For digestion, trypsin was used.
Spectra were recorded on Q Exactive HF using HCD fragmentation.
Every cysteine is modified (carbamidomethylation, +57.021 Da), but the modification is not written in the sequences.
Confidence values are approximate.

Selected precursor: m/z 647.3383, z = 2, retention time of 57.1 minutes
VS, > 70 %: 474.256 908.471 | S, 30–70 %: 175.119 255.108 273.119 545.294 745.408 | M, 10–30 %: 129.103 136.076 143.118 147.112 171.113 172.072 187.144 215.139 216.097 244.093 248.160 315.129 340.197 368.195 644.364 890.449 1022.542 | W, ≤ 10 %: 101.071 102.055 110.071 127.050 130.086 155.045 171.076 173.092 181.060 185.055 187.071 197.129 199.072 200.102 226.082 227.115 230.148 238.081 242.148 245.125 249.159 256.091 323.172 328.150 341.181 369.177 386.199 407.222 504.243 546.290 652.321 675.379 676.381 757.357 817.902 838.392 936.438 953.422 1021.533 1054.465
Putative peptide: GNTLYTVAPETK, secure
Error: +0.6 ppm
Fragment matches: 102.055 E immonium, 129.103 y1-H2O, 130.086 y1-NH3, 136.076 Y immonium, 143.118 internal VA-CO, 147.112 y1, 155.045 b2-NH3, 171.113 internal VA, 172.072 b2, 187.144 internal TL-CO, 197.129 internal TL-H2O, 215.139 internal TL, 216.097 internal NT, 230.148 y2-H2O, 245.125 a3, 248.160 y2, 255.108 b3-H2O, 256.091 b3-NH3, 273.119 b3, 328.150 internal PET, 368.195 b4-H2O, 369.177 b4-NH3, 386.199 b4, 474.256 y4, 545.294 y5, 644.364 y6, 745.408 y7, 908.471 y8